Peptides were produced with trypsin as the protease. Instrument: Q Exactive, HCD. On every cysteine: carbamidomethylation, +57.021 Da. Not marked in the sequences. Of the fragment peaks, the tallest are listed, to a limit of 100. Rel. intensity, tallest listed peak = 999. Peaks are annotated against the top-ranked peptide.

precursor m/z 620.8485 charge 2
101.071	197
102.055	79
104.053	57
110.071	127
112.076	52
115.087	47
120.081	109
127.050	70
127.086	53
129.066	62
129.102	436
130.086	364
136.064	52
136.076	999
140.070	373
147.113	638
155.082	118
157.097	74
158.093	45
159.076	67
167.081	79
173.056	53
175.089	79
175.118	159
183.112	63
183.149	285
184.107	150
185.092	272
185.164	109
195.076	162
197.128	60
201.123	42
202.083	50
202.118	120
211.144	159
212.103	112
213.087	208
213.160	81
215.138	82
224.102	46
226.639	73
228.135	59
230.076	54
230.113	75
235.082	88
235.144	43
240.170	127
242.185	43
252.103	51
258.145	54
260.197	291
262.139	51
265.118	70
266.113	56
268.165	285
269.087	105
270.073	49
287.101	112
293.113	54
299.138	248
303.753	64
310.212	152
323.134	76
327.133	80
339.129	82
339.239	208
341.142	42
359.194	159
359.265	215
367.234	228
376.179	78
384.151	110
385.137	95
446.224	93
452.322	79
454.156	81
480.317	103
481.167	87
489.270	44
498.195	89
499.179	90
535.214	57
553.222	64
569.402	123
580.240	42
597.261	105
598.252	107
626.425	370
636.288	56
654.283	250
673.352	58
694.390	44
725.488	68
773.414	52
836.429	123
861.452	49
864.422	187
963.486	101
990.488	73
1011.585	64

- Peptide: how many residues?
  The peptide is 12 residues long.

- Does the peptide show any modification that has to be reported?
  The answer is no.

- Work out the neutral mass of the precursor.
  1239.682 Da. Working: subtract the proton mass 1.00728 from the m/z, then multiply by 2.

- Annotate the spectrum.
  a1 (101.071); y1-H2O (129.102); y1-NH3 (130.086); y1 (147.113); a2 (202.118); b2-H2O (212.103); b2-NH3 (213.087); b2 (230.113); y2-H2O (242.185); y2 (260.197); int(GPI) (268.165); int(GDN) (287.101); int(PIV) (310.212); y3 (359.265); int(VGPI) (367.234); b4-H2O (384.151); b4-NH3 (385.137); b5-H2O (498.195); b5-NH3 (499.179); y5 (569.402); b6-H2O (597.261); b6-NH3 (598.252); y6 (626.425); b7-H2O (654.283); y7 (725.488); b9-H2O (864.422); b10-H2O (963.486); y10 (1011.585)

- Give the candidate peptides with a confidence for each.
  QTGDNVGPIVIK 0.99

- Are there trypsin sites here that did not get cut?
  None were missed.

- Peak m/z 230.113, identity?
  Peak m/z 230.113 -> b2: the first 2 residues (QT), charge 1+.

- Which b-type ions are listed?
  b2.